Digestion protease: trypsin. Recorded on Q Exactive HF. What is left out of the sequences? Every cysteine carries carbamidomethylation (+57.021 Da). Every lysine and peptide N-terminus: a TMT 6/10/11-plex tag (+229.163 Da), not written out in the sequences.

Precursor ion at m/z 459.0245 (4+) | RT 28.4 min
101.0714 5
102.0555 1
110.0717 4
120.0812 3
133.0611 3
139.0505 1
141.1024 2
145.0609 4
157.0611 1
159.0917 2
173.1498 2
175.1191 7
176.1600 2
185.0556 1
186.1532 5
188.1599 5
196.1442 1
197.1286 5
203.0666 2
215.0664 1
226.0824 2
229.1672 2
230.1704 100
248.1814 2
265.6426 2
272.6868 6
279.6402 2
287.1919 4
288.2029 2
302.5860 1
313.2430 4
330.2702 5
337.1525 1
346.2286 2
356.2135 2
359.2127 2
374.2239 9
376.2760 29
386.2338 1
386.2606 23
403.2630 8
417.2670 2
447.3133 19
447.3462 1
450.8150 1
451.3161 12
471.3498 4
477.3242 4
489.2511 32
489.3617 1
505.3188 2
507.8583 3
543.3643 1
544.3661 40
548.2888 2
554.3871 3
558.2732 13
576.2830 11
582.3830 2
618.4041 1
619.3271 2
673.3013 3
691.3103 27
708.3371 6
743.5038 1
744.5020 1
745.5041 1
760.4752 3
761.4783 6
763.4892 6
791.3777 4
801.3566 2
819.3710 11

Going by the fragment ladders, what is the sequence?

Neutral precursor mass: 1832.069 Da, from m/z 459.0245 at charge 4+.

y series, C-terminal end first, starting from the mass of water plus a proton (19.018):
y1 376.2760: +357.2582 = K(+229.16)
y2 447.3133: +71.0373 = A
y3 544.3661: +97.0528 = P
Last y -> MH+ (whole peptide): 1288.71 = a gap (residues unknown)

b ions read from the N-terminal end; the starting point is a proton (1.007):
b1 287.1919: +286.1846 = G with the terminal +229.16
b2 374.2239: +87.0320 = S
b3 489.2511: +115.0272 = D
b4 576.2830: +87.0319 = S
b5 691.3103: +115.0273 = D
b6 819.3710: +128.0607 = Q

From b 819.3710, y 544.3661 and the neutral mass: 470.35 = a mass that would fit K(+229.16) + L/I

Result: GSDSDQ[470.35 Da]PAK, incomplete where a mass is shown.

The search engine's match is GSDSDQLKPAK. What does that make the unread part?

470.35 Da is LK[TMT6plex], whose residues add up to 470.342.
Total: 1832.061 Da calculated, 1832.069 Da from the precursor.

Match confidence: 99%
Interpreted peaks: 101.07 [Imm-Q] | 185.06 [int SD-18] | 203.07 [int SD] | 230.17 [whole tag] | 272.69 [y3^2] | 287.19 [b1] | 346.23 [a2] | 356.21 [b2-18] | 374.22 [b2] | 376.28 [y1] | 447.31 [y2] | 451.32 [y4^2] | 471.35 [int LK] | 489.25 [b3] | 507.86 [y5^2] | 544.37 [y3] | 548.29 [a4] | 558.27 [b4-18] | 576.28 [b4] | 673.30 [b5-18] | 691.31 [b5] | 791.38 [a6] | 801.36 [b6-18] | 819.37 [b6]